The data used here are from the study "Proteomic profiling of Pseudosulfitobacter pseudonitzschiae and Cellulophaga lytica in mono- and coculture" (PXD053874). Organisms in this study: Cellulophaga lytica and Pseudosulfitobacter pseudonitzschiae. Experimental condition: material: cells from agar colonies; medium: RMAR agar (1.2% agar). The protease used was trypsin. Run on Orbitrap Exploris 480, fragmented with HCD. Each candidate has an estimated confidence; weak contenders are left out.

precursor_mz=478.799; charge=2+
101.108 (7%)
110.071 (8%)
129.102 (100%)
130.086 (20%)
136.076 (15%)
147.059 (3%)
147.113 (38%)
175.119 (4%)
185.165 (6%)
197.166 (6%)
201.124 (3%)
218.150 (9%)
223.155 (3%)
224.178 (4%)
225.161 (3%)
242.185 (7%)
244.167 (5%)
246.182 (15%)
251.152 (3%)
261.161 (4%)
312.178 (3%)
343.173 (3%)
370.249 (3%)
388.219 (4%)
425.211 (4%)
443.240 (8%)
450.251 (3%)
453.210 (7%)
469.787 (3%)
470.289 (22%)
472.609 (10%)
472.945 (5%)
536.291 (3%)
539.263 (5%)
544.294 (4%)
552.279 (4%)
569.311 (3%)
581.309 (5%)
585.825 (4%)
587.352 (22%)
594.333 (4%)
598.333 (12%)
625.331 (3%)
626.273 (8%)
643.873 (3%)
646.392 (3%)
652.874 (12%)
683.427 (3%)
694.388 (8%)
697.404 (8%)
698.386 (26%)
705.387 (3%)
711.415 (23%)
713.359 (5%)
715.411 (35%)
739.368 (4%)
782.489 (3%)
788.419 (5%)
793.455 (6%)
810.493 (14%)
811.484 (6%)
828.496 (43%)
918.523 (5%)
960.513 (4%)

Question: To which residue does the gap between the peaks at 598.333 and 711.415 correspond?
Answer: The separation is 113.082, consistent with leucine or isoleucine (L/I) at residue mass 113.084.

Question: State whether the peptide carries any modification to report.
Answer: No.

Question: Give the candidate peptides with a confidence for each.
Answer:
1. KLQGNGLVK | 0.99

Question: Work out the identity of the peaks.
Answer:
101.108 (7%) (a1+)
110.071 (8%) (unknown)
129.102 (100%) (y1-H2O+)
130.086 (20%) (y1-NH3+)
136.076 (15%) (unknown)
147.059 (3%) (unknown)
147.113 (38%) (y1+)
175.119 (4%) (unknown)
185.165 (6%) (unknown)
197.166 (6%) (unknown)
201.124 (3%) (unknown)
218.150 (9%) (unknown)
223.155 (3%) (unknown)
224.178 (4%) (b2-H2O+)
225.161 (3%) (b2-NH3+)
242.185 (7%) (b2+)
244.167 (5%) (unknown)
246.182 (15%) (y2+)
251.152 (3%) (unknown)
261.161 (4%) (unknown)
312.178 (3%) (unknown)
343.173 (3%) (unknown)
370.249 (3%) (b3+)
388.219 (4%) (unknown)
425.211 (4%) (unknown)
443.240 (8%) (unknown)
450.251 (3%) (unknown)
453.210 (7%) (unknown)
469.787 (3%) (unknown)
470.289 (22%) (precursor-NH3++)
472.609 (10%) (unknown)
472.945 (5%) (unknown)
536.291 (3%) (unknown)
539.263 (5%) (unknown)
544.294 (4%) (unknown)
552.279 (4%) (unknown)
569.311 (3%) (unknown)
581.309 (5%) (b6-NH3+)
585.825 (4%) (unknown)
587.352 (22%) (y6+)
594.333 (4%) (unknown)
598.333 (12%) (b6+)
625.331 (3%) (unknown)
626.273 (8%) (unknown)
643.873 (3%) (unknown)
646.392 (3%) (unknown)
652.874 (12%) (unknown)
683.427 (3%) (unknown)
694.388 (8%) (b7-NH3+)
697.404 (8%) (unknown)
698.386 (26%) (y7-NH3+)
705.387 (3%) (unknown)
711.415 (23%) (b7+)
713.359 (5%) (unknown)
715.411 (35%) (y7+)
739.368 (4%) (unknown)
782.489 (3%) (unknown)
788.419 (5%) (unknown)
793.455 (6%) (b8-NH3+)
810.493 (14%) (unknown)
811.484 (6%) (unknown)
828.496 (43%) (y8+)
918.523 (5%) (unknown)
960.513 (4%) (unknown)

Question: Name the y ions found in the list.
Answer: y1, y2, y6, y7 and y8.